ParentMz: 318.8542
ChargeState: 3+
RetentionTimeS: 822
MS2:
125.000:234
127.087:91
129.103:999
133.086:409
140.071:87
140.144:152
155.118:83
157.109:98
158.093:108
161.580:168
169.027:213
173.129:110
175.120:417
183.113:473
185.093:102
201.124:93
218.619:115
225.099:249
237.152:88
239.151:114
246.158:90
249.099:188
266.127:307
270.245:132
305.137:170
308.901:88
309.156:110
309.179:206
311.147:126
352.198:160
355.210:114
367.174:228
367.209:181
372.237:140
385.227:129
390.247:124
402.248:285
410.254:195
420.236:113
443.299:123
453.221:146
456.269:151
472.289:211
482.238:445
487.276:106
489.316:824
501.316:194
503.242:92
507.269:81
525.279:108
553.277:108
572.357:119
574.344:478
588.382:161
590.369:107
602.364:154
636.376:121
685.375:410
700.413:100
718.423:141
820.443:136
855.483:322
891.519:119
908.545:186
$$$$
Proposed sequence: HQTVSRKV 50%; alternatively HSKTVRQV 50%
Peaks accounted for for the first candidate:
  249.099 b2-NH3
  266.127 b2
  367.174 b3
  472.289 y4-NH3
  489.316 y4
  525.279 a5
  553.277 b5
  588.382 y5
  820.443 b7-NH3

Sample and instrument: The sample analysed here came from Homo sapiens. Conditions of this sample: material: lung tumor tissue; clinical group: non-small cell lung carcinoma; extract: MHC class I immunoprecipitation (W6/32), eluted peptides. Protease treatment was omitted before the peptides were measured. The mass spectrometer used for acquisition was orbitrap.